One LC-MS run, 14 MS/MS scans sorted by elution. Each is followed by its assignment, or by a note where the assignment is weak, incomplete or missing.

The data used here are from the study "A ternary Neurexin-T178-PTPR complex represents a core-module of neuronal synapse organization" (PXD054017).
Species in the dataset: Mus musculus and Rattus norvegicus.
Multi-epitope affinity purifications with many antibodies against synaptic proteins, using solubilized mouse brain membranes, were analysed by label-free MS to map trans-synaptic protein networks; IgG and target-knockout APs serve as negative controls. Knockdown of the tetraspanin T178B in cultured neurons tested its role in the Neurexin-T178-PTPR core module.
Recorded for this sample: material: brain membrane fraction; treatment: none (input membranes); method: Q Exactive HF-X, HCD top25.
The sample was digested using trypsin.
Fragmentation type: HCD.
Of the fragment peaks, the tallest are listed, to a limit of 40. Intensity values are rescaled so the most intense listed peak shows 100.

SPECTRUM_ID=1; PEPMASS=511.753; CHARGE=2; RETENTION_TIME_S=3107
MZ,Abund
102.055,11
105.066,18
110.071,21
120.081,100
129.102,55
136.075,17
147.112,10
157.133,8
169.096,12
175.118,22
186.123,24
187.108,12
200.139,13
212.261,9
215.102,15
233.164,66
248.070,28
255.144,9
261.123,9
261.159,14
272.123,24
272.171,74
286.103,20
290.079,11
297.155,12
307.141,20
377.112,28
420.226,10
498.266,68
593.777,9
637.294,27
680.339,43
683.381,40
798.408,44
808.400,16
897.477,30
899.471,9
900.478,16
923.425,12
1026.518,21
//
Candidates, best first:
#1 VDGAPYLC[Carbamidomethyl]K (0.99)
What each peak is: 147.11: y1, 307.14: y2, 420.23: y3, 680.34: y5, 808.40: y7, 923.43: y8, 215.10: b2, 272.12: b3, 129.10: y1-H2O, 187.11: a2, 136.08: imm(Y)

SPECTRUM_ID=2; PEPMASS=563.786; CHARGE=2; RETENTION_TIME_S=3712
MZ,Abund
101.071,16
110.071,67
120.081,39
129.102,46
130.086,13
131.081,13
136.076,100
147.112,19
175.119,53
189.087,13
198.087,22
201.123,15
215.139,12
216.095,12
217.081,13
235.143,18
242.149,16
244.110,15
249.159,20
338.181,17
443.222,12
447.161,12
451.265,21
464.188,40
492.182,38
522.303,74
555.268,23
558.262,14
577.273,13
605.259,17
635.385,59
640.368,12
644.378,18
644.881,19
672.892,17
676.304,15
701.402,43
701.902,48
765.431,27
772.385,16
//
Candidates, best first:
#1 [Gln->pyro-Glu]-QENHLALYR (0.99)
What each peak is: 175.12: y1, 338.18: y2, 451.27: y3, 522.30: y4, 635.39: y5, 492.18: b4, 676.30: b6, 464.19: a4, 555.27: prec-NH3^2, 101.07: imm(Q), 110.07: imm(H), 136.08: imm(Y)

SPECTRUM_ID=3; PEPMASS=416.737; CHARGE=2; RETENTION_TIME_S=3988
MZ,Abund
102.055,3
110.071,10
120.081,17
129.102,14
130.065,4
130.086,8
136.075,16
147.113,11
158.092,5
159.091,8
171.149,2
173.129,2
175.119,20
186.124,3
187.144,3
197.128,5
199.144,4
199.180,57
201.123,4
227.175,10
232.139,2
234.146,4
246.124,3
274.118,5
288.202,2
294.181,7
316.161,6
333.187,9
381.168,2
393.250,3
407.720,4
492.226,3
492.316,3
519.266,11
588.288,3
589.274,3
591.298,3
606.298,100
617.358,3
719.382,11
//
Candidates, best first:
#1 LISWTGR (0.99)
What each peak is: 175.12: y1, 232.14: y2, 333.19: y3, 519.27: y4, 606.30: y5, 719.38: y6, 227.18: b2, 158.09: y1-NH3, 316.16: y3-NH3, 588.29: y5-H2O, 589.27: y5-NH3, 199.18: a2, 173.13: int. IS-CO, 201.12: int. IS, 246.12: int. SW-CO, 274.12: int. SW, 159.09: imm(W)

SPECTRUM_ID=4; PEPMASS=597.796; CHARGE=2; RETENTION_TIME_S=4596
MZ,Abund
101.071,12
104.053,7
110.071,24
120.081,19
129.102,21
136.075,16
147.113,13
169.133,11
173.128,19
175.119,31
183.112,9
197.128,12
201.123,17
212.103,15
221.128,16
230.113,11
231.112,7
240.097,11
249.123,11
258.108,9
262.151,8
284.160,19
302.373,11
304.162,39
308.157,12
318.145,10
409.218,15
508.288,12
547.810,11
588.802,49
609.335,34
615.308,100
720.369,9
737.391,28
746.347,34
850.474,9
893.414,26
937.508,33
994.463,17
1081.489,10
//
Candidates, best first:
#1 LSTFMPVDER (0.99)
What each peak is: 175.12: y1, 304.16: y2, 615.31: y5, 308.16: y5^2, 746.35: y6, 893.41: y7, 994.46: y8, 1081.49: y9, 201.12: b2, 183.11: b2-H2O, 284.16: b3-H2O, 173.13: a2, 169.13: int. PV-CO, 197.13: int. PV, 221.13: int. TF-CO, 231.11: int. TF-H2O, 249.12: int. TF, 104.05: imm(M), 120.08: imm(F)
Probably mixed in: QESLQTVFSR (2+), giving 258.11: b2, 262.15: y2, 409.22: y3, 508.29: y4, 609.34: y5, 737.39: y6, 850.47: y7, 937.51: y8

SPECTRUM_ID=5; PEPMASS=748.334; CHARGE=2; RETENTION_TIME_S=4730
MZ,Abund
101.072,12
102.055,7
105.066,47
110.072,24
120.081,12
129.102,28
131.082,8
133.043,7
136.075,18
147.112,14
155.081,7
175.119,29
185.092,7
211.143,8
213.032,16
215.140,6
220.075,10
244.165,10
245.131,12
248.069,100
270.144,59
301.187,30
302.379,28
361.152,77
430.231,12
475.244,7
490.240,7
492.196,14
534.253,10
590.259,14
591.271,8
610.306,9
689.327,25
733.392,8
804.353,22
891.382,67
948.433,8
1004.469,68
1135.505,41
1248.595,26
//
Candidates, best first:
#1 SC[Carbamidomethyl]LMLSDVC[Carbamidomethyl]EGPK (0.99)
What each peak is: 147.11: y1, 244.17: y2, 301.19: y3, 430.23: y4, 590.26: y5, 689.33: y6, 804.35: y7, 891.38: y8, 1004.47: y9, 1135.51: y10, 1248.60: y11, 248.07: b2, 361.15: b3, 492.20: b4, 129.10: y1-H2O, 220.08: a2, 155.08: int. GP, 245.13: int. LM, 102.06: imm(E), 133.04: imm(C(cam)), 591.27: y5+i

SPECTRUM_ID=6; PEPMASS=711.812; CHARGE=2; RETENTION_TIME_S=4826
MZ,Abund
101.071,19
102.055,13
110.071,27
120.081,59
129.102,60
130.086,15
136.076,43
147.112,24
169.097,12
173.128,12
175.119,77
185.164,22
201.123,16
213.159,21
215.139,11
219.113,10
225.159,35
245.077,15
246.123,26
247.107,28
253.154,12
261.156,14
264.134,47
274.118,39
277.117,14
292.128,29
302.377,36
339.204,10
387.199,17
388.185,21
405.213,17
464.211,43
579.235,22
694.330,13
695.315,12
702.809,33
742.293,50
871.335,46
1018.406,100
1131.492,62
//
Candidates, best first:
#1 QYIFEYDSSDR (0.99)
What each peak is: 175.12: y1, 464.21: y4, 579.24: y5, 742.29: y6, 871.34: y7, 1018.41: y8, 1131.49: y9, 292.13: b2, 405.21: b3, 274.12: b2-H2O, 387.20: b3-H2O, 388.19: b3-NH3, 101.07: a1, 264.13: a2, 702.81: prec-H2O^2, 261.16: int. IF, 277.12: int. FE, 102.06: imm(E), 120.08: imm(F), 136.08: imm(Y)

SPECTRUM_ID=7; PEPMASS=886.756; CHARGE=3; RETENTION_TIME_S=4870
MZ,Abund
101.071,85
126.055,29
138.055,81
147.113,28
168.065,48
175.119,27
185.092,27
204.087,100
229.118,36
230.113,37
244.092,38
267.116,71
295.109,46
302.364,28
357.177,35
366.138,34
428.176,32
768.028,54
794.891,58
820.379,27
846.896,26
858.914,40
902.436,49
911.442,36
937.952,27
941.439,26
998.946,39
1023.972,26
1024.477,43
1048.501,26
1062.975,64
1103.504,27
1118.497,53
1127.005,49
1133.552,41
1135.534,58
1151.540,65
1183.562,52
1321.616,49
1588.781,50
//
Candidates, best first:
#1 IDQPSAGDASGAPAVWSHGYTEASGVK (0.90)
What each peak is: 147.11: y1, 911.44: y9, 1048.50: y10, 1135.53: y11, 1321.62: y12, 1588.78: y15, 794.89: y15^2, 858.91: y17^2, 902.44: y18^2, 937.95: y19^2, 1023.97: y21^2, 1151.54: y24^2, 768.03: y24^3, 229.12: b2, 357.18: b3, 244.09: int. AGD, 428.18: int. DQPS, 101.07: imm(Q), 1024.48: y21^2+i

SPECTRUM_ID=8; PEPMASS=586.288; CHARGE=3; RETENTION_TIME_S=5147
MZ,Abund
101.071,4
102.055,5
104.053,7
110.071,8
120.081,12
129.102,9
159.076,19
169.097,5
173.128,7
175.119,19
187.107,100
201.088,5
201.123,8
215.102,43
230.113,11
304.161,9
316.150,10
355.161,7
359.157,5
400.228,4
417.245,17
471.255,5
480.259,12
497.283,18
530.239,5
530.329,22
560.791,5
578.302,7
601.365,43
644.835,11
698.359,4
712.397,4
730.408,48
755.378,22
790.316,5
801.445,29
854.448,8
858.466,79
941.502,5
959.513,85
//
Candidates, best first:
#1 MQGNVMELVGSNPPQR (0.90)
What each peak is: 175.12: y1, 400.23: y3, 497.28: y4, 698.36: y6, 755.38: y7, 854.45: y8, 530.24: b5, 790.32: b7, 480.26: y4-NH3, 101.07: imm(Q), 102.06: imm(E), 104.05: imm(M)

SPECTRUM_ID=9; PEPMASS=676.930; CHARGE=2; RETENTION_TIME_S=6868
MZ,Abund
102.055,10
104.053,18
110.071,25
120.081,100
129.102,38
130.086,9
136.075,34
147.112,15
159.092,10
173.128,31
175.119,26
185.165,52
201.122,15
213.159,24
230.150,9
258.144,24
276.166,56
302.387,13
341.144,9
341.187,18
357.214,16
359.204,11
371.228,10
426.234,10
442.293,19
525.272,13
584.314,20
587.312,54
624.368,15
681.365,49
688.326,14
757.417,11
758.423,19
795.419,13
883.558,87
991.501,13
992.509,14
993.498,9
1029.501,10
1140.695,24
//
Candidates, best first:
#1 LVSGIPSLQVVLK (0.90)
What each peak is: 147.11: y1, 883.56: y8, 1140.70: y11, 213.16: b2, 357.21: b4, 129.10: y1-H2O, 130.09: y1-NH3, 185.17: a2, 258.14: int. SGI, 426.23: int. PSLQ, 624.37: int. PSLQVV

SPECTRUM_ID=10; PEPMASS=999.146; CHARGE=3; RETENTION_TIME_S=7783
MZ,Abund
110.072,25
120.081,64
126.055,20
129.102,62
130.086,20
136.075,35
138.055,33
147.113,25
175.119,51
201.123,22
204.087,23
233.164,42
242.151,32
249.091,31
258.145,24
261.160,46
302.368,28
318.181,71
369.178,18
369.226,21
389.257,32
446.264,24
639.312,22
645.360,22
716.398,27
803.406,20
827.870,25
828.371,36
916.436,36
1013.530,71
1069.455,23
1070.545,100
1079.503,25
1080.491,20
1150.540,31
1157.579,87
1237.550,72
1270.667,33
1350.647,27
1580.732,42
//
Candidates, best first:
#1 M[Oxidation]TTFQDSELSGELQAALSGPAEAGAAAVEK (0.90)
What each peak is: 147.11: y1, 446.26: y4, 645.36: y7, 716.40: y8, 1013.53: y11, 1070.55: y12, 1157.58: y13, 1270.67: y14, 249.09: b2, 1069.46: b9, 129.10: y1-H2O, 130.09: y1-NH3, 258.15: y2-H2O, 242.15: int. AAV, 369.18: int. PAEA, 120.08: imm(F)

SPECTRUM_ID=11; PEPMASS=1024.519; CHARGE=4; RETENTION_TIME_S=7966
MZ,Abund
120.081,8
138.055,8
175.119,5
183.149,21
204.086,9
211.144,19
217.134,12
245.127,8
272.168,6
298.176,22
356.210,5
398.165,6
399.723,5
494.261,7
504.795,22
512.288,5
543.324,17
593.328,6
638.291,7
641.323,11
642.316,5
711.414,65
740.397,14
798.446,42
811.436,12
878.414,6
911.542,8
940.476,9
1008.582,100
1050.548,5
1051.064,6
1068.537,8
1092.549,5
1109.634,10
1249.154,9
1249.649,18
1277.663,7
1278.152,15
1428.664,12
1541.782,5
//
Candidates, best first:
#1 FPPGLEVAEQSSGELGPGNEPAAHSLWDLTPLSPAPLASR (0.90)
What each peak is: 175.12: y1, 543.32: y5, 272.17: y5^2, 711.41: y7, 356.21: y7^2, 798.45: y8, 399.72: y8^2, 911.54: y9, 1008.58: y10, 504.80: y10^2, 1109.63: y11, 1050.55: y20^2, 1249.15: y24^2, 1277.66: y25^2, 245.13: b2, 512.29: b5, 641.32: b6, 740.40: b7, 811.44: b8, 940.48: b9, 1068.54: b10, 1428.66: b14, 217.13: a2, 183.15: int. PL-CO, 211.14: int. PL, 298.18: int. PLS, 398.17: int. PGNE, 494.26: int. PPGLE, 593.33: int. PPGLEV, 120.08: imm(F), 642.32: b6+i, 1051.06: y20^2+i, 1249.65: y24^2+i, 1278.15: y25^2+i

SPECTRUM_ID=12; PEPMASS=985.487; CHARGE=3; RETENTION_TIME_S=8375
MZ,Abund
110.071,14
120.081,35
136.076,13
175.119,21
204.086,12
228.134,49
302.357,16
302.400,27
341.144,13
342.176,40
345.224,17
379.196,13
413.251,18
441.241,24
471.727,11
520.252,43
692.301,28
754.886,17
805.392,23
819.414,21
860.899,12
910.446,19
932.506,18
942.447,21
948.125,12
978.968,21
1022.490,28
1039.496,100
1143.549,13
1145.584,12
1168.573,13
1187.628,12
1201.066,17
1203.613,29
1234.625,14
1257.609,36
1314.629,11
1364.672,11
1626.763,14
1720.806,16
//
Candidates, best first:
#1 LNNVLDELSHVFATSFQPHIEEC[Carbamidomethyl]VR (0.99)
What each peak is: 175.12: y1, 692.30: y5, 805.39: y6, 942.45: y7, 471.73: y7^2, 1039.50: y8, 520.25: y8^2, 1314.63: y10, 1720.81: y14, 860.90: y14^2, 910.45: y15^2, 978.97: y16^2, 1022.49: y17^2, 1143.55: y19^2, 1201.07: y20^2, 1257.61: y21^2, 228.13: b2, 342.18: b3, 441.24: b4, 1234.63: b11, 1364.67: b12-NH3, 413.25: a4, 110.07: imm(H), 120.08: imm(F)

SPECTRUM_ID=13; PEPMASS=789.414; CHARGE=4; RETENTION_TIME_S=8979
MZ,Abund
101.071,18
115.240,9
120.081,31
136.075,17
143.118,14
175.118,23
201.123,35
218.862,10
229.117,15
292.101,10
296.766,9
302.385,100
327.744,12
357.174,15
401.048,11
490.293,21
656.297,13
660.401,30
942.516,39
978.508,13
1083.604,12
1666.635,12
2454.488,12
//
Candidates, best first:
#1 DLQQLDDTTQLPLLSHFAETVEGLTTIR (0.60)
What each peak is: 175.12: y1, 490.29: y4, 660.40: y6, 942.52: y17^2, 229.12: b2, 357.17: b3, 201.12: a2, 101.07: imm(Q), 120.08: imm(F)

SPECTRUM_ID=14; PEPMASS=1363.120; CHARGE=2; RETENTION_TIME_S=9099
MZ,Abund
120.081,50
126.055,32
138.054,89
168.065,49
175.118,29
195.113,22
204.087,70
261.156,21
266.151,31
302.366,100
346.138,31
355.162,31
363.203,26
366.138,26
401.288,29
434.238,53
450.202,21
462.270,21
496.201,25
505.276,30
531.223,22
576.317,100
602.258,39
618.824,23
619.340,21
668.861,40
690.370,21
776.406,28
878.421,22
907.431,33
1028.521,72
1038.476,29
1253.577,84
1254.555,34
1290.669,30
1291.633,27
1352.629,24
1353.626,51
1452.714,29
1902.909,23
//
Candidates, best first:
#1 ESFANAGFTSFDVVSQMMMEDILR (0.90)
What each peak is: 175.12: y1, 401.29: y3, 776.41: y6, 907.43: y7, 1038.48: y8, 1253.58: y10, 1352.63: y11, 346.14: b3-H2O, 531.22: b5-H2O, 602.26: b6-H2O, 120.08: imm(F)